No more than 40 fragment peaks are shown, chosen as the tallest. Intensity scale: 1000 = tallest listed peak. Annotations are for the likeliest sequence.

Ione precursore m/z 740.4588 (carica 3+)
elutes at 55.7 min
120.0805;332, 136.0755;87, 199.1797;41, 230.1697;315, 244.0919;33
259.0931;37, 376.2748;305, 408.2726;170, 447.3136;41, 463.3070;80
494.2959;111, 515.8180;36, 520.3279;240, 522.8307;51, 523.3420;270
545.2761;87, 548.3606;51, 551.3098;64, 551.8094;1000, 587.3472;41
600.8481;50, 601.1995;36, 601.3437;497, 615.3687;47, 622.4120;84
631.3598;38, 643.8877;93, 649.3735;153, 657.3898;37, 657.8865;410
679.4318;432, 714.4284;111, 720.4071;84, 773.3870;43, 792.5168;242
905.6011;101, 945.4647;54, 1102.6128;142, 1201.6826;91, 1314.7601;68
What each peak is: y1 +K(+229.16) at 376.2748, y2 +F at 523.3420, y3 +V at 622.4120, y4 +G at 679.4318, y5 +I at 792.5168, y6 +I at 905.6011, b3 2+ +(+229.16)-LK(+229.16)D at 408.2726, b5 2+ +GD at 494.2959, b6 +D at 1102.6128, b6 2+ at 551.8094, b7 +V at 1201.6826, b7 2+ at 601.3437, b8 +I at 1314.7601, b8 2+ at 657.8865, b9 2+ +I at 714.4284, b8-NH3 2+ at 649.3735, immonium F at 120.0805, whole tag at 230.1697
Proposed peptide: (+229.16)-LK(+229.16)DGDDVIIIGVFK(+229.16)
Confidence in the match: high, 99%
Alternatives: none
Mods: a TMT 6/10/11-plex tag on the N-terminus, a TMT 6/10/11-plex tag on K2 and a TMT 6/10/11-plex tag on K14
Chemical formula: C95[13C]12H178N19[15N]3O27
Explained intensity: 78%
Bond coverage: 10 of 13
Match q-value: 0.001
From protein: Protein disulfide-isomerase A4 (PDIA4, P13667)
Taxon: Homo sapiens
Neutral mass: 2218.355 Da

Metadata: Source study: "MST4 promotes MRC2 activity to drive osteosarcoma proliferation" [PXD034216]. The sample under study is from Homo sapiens. The digesting enzyme was trypsin. Fragmentation by HCD; spectra measured on Orbitrap Fusion.